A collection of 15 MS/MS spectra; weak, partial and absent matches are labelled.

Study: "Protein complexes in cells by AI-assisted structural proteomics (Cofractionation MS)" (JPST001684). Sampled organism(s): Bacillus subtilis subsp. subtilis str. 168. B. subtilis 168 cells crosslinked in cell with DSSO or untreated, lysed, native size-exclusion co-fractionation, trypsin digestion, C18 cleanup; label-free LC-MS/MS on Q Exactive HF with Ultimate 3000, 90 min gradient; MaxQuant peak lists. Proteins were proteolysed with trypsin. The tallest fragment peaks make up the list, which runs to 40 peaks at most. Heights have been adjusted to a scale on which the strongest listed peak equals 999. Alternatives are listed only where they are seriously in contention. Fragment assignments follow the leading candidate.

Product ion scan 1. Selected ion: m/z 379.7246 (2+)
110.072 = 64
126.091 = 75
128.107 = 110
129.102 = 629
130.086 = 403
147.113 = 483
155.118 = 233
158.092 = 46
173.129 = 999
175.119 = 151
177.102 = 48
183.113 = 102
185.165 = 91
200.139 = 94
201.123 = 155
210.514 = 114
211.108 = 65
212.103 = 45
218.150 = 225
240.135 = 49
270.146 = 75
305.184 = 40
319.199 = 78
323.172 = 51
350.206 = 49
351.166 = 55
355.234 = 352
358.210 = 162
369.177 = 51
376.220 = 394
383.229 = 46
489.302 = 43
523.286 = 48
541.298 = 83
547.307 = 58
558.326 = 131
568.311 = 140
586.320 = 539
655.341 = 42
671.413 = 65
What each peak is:
m/z 147.113: y(1)
m/z 218.150: y(2)
m/z 319.199: y(3)
m/z 376.220: y(4)
m/z 489.302: y(5)
m/z 558.326: y(6)
m/z 671.413: y(7)
m/z 201.123: b(2)
m/z 270.146: b(3)
m/z 383.229: b(4)
m/z 541.298: b(6)
m/z 129.102: y(1)-H2O
m/z 130.086: y(1)-NH3
m/z 200.139: y(2)-H2O
m/z 358.210: y(4)-H2O
m/z 183.113: b(2)-H2O
m/z 523.286: b(6)-H2O
m/z 173.129: a(2)
m/z 355.234: a(4)
m/z 240.135: internal-S(-h2o)LG
Proposed peptide: SIS(-h2o)LGTAK, 90%
Theoretical neutral mass: 757.4334 Da
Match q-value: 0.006
Species: Bacillus subtilis
Observed mass: 757.435 Da

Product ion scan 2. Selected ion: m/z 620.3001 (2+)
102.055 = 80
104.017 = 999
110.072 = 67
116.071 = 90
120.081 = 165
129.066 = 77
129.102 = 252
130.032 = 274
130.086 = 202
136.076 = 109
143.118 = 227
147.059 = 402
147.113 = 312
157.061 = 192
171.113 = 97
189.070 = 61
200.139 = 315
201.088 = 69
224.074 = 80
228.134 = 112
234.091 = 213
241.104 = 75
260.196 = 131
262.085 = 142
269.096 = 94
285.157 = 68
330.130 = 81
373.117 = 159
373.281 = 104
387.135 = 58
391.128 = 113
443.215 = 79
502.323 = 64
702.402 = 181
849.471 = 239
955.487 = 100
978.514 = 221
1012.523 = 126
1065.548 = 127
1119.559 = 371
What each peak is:
m/z 147.113: y(1)
m/z 260.196: y(2)
m/z 373.281: y(3)
m/z 502.323: y(4)
m/z 702.402: y(6)
m/z 849.471: y(7)
m/z 978.514: y(8)
m/z 1065.548: y(9)
m/z 262.085: b(2)
m/z 391.128: b(3)
m/z 129.102: y(1)-H2O
m/z 130.086: y(1)-NH3
m/z 373.117: b(3)-H2O
m/z 147.059: a(1)
m/z 234.091: a(2)
m/z 201.088: internal-GE[+14.0157]
m/z 330.130: internal-GE[+14.0157]E
m/z 443.215: internal-GE[+14.0157]EL
m/z 102.055: immonium E
m/z 120.081: immonium F
Proposed peptide: C[+71.0371]SEFGE[+14.0157]ELIK, 35% / none of these, 65%
Observed mass: 1238.586 Da

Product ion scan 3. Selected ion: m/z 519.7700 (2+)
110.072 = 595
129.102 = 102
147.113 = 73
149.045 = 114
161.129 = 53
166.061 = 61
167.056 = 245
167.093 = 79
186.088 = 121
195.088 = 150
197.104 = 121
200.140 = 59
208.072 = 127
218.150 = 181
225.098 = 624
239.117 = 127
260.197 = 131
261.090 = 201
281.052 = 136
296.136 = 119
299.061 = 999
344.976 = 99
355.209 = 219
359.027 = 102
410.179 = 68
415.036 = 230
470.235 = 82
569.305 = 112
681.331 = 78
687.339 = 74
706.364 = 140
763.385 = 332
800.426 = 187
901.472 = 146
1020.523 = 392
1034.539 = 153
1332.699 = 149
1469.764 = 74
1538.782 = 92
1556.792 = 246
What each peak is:
m/z 687.339: y(6)
m/z 800.426: y(7)
m/z 901.472: y(8)
m/z 239.117: b(2)
m/z 110.072: immonium H
Proposed peptide: HTLSE(me)NPAR, 35% / none of these, 65%
Observed mass: 1037.525 Da

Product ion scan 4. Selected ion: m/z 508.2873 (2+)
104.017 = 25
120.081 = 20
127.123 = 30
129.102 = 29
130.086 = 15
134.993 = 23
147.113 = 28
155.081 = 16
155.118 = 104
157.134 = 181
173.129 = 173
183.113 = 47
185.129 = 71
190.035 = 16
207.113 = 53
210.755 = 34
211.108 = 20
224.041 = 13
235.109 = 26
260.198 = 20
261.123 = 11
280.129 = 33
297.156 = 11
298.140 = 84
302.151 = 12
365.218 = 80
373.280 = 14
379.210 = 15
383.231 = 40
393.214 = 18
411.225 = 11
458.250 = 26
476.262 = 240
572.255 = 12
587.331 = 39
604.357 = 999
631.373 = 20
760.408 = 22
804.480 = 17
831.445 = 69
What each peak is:
m/z 147.113: y(1)
m/z 260.198: y(2)
m/z 373.280: y(3)
m/z 631.373: y(5)
m/z 760.408: y(6)
m/z 831.445: y(7)
m/z 185.129: b(2)
m/z 129.102: y(1)-H2O
m/z 130.086: y(1)-NH3
m/z 157.134: a(2)
Proposed peptide: ALAEE(me)DLLK, 40% / ALAEED(me)LLK, 25% / ALAE(me)EDLLK, 5% / none of these, 30%
Localization is not certain.
Observed mass: 1014.560 Da

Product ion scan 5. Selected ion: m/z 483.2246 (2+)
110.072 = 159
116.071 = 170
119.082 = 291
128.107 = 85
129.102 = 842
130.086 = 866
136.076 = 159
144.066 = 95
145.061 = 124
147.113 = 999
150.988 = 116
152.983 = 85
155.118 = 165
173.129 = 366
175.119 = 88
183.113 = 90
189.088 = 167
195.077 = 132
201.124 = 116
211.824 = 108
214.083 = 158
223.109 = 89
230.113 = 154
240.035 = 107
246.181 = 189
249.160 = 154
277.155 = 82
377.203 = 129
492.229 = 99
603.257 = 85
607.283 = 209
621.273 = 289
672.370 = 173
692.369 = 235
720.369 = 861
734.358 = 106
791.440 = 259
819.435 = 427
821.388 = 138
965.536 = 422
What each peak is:
m/z 147.113: y(1)
m/z 377.203: y(3)
m/z 492.229: y(4)
m/z 621.273: y(5)
m/z 734.358: y(6)
m/z 821.388: y(7)
m/z 145.061: b(2)
m/z 129.102: y(1)-H2O
m/z 130.086: y(1)-NH3
m/z 603.257: y(5)-H2O
m/z 214.083: b(3)-H2O
Proposed peptide: GSSLEDSE(me)K, 85% / none of these, 15%
Theoretical neutral mass: 964.4349 Da
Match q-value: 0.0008
Species: Bacillus subtilis
Observed mass: 964.435 Da

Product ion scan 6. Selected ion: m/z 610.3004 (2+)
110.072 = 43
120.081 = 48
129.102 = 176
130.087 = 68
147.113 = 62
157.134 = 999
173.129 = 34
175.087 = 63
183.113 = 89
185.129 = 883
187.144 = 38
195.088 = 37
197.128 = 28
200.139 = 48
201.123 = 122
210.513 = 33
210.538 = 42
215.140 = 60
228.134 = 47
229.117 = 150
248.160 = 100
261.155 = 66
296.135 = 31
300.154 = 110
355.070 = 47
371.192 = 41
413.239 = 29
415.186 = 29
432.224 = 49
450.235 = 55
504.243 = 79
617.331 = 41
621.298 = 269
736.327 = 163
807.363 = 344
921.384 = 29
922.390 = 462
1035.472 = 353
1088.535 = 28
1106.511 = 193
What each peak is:
m/z 147.113: y(1)
m/z 248.160: y(2)
m/z 450.235: y(3)
m/z 621.298: y(5)
m/z 736.327: y(6)
m/z 807.363: y(7)
m/z 922.390: y(8)
m/z 1035.472: y(9)
m/z 1106.511: y(10)
m/z 185.129: b(2)
m/z 413.239: b(4)
m/z 129.102: y(1)-H2O
m/z 130.087: y(1)-NH3
m/z 432.224: y(3)-H2O
m/z 157.134: a(2)
m/z 201.123: internal-LD-CO
m/z 229.117: internal-LD
m/z 300.154: internal-ALD
m/z 371.192: internal-ALDA
Proposed peptide: IALDADGNW(ox)TK, 90%
Theoretical neutral mass: 1218.5881 Da
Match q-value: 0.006
Species: Bacillus subtilis
Observed mass: 1218.586 Da

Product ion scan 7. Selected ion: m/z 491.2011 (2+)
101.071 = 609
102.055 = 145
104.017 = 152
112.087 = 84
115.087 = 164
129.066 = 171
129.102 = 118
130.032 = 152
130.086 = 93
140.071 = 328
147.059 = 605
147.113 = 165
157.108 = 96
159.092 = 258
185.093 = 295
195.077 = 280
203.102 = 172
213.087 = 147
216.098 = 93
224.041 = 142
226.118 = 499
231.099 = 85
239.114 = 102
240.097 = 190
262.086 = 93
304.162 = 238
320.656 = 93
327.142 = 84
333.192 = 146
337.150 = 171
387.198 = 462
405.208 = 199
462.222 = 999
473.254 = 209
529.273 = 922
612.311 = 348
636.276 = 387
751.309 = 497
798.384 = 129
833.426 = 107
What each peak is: -
Proposed peptide: unassigned
Observed mass: 980.388 Da

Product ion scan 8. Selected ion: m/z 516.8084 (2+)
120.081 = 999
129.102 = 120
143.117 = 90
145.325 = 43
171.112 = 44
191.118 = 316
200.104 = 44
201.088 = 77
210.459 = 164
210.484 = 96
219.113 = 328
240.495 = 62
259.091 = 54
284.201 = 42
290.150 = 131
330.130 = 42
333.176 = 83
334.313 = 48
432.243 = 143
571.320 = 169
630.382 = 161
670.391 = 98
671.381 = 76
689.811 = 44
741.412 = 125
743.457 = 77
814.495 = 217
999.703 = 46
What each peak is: -
Proposed peptide: no peptide assigned
Observed mass: 1031.602 Da

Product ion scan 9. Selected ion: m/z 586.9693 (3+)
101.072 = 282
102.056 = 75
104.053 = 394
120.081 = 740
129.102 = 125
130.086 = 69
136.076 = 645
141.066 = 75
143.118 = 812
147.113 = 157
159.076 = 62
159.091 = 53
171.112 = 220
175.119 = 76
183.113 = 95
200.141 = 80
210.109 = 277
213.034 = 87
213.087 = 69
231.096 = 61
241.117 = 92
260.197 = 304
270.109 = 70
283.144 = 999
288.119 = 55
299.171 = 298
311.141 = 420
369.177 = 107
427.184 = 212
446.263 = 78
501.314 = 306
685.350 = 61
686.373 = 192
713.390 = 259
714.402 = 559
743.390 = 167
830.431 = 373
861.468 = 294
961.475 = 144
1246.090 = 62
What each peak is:
m/z 147.113: y(1)
m/z 260.197: y(2)
m/z 446.263: y(4)
m/z 686.373: y(6)
m/z 743.390: y(7)
m/z 830.431: y(8)
m/z 961.475: y(9)
m/z 171.112: b(2)
m/z 299.171: b(3)
m/z 685.350: b(7)
m/z 129.102: y(1)-H2O
m/z 130.086: y(1)-NH3
m/z 143.118: a(2)
m/z 270.109: internal-GTE-H2O
m/z 288.119: internal-GTE
m/z 369.177: internal-GPE(me)A
m/z 427.184: internal-PE(me)AD
m/z 101.072: immonium Q
m/z 102.056: immonium E
m/z 104.053: immonium M
Proposed peptide: GIQVGTEIMSGPE(me)ADIK, 85% / none of these, 15%
Theoretical neutral mass: 1757.8870 Da
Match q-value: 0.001
Species: Bacillus subtilis
Observed mass: 1757.886 Da

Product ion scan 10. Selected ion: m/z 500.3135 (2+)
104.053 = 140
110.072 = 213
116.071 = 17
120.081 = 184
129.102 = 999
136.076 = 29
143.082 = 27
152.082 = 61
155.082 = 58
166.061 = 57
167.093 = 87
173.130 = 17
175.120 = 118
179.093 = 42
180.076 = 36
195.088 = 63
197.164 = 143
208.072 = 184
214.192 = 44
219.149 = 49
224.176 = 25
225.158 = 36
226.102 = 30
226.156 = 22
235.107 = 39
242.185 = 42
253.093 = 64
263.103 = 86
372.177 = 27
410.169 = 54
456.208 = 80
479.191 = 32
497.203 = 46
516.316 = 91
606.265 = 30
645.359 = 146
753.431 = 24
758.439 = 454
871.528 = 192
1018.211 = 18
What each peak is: -
Proposed peptide: no reliable match
Observed mass: 998.612 Da

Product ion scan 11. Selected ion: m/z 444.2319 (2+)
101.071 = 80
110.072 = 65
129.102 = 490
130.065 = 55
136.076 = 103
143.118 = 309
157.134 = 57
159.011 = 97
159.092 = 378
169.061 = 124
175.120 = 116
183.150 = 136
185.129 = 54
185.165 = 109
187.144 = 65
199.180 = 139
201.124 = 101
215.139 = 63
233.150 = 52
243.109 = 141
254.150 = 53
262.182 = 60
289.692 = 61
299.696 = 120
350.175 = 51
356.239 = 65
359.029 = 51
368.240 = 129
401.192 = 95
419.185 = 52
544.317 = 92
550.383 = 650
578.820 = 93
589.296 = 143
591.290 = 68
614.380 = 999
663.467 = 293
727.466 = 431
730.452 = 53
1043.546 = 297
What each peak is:
m/z 175.120: y(1)
m/z 419.185: y(3)
m/z 589.296: y(5)
m/z 350.175: y(6)-H2O(2+)
m/z 143.118: a(2)
m/z 101.071: immonium Q
Proposed peptide: GIQGIEDR, 40% / none of these, 60%
Observed mass: 886.449 Da

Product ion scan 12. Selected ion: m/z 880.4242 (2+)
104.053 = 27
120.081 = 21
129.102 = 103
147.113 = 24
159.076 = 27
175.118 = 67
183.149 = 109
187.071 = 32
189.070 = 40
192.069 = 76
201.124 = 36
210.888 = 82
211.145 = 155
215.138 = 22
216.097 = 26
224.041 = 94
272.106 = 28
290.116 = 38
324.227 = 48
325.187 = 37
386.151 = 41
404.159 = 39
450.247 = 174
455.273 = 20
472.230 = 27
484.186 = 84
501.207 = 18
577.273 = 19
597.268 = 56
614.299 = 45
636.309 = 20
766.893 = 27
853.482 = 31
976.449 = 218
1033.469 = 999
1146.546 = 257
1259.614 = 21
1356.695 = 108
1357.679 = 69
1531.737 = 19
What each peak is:
m/z 175.118: y(1)
m/z 450.247: y(4)
m/z 636.309: y(6)
m/z 976.449: y(9)
m/z 1033.469: y(10)
m/z 1146.546: y(11)
m/z 1259.614: y(12)
m/z 1356.695: y(13)
m/z 189.070: b(2)
m/z 290.116: b(3)
m/z 404.159: b(4)
m/z 501.207: b(5)
m/z 614.299: b(6)
m/z 272.106: b(3)-H2O
m/z 386.151: b(4)-H2O
m/z 484.186: b(5)-NH3
m/z 597.268: b(6)-NH3
m/z 159.076: internal-GT
m/z 183.149: internal-PL-CO
m/z 187.071: internal-AD
m/z 211.145: internal-PL
m/z 216.097: internal-TN
m/z 324.227: internal-PLI
m/z 325.187: internal-NPL
m/z 104.053: immonium M
m/z 120.081: immonium F
Proposed peptide: MGTNPLIGPNEADFGAR, 99%
Theoretical neutral mass: 1758.8359 Da
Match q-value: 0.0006
Species: Bacillus subtilis
Observed mass: 1758.834 Da

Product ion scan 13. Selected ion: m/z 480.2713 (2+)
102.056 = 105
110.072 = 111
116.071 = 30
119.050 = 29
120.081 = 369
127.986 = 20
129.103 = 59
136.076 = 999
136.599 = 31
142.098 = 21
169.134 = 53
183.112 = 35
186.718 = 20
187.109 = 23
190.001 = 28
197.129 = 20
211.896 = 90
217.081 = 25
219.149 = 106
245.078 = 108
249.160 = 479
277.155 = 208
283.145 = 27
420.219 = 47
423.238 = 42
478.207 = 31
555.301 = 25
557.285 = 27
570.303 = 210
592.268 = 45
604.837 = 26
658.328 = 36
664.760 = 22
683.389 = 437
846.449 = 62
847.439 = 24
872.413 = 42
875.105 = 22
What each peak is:
m/z 423.238: y(3)
m/z 570.303: y(4)
m/z 683.389: y(5)
m/z 846.449: y(6)
m/z 277.155: b(2)
m/z 249.160: a(2)
m/z 120.081: immonium F
m/z 136.076: immonium Y
Proposed peptide: LYLFSFR(me), 85% / none of these, 15%
Theoretical neutral mass: 958.5276 Da
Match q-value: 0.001
Species: Bacillus subtilis
Observed mass: 958.528 Da

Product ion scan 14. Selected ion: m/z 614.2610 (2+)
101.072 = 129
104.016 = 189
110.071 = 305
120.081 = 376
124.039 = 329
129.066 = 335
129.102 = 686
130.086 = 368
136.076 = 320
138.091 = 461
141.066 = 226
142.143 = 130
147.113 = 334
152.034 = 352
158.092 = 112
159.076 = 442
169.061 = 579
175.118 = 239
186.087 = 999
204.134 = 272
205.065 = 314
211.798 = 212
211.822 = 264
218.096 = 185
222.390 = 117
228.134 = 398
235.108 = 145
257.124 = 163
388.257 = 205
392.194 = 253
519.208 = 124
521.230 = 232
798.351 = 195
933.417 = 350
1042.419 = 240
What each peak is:
m/z 147.113: y(1)
m/z 204.134: y(2)
m/z 392.194: y(4)
m/z 186.087: b(2)
m/z 257.124: b(3)
m/z 129.102: y(1)-H2O
m/z 130.086: y(1)-NH3
m/z 169.061: b(2)-NH3
m/z 158.092: a(2)
m/z 101.072: immonium Q
m/z 120.081: immonium F
Proposed peptide: GQAC[+71.0371]FEEGMGK, 90%
Species: Bacillus subtilis
Observed mass: 1226.507 Da

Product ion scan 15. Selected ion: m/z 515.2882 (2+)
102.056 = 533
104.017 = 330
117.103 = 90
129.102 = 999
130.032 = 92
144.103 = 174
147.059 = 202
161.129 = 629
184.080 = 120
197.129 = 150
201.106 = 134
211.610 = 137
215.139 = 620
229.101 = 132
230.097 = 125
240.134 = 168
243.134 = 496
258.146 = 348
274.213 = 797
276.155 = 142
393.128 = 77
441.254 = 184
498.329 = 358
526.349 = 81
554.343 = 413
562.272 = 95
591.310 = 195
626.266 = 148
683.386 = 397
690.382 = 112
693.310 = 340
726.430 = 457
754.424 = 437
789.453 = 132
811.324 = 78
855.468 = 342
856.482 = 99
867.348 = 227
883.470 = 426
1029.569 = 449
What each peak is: -
Proposed peptide: no reliable match
Observed mass: 1028.562 Da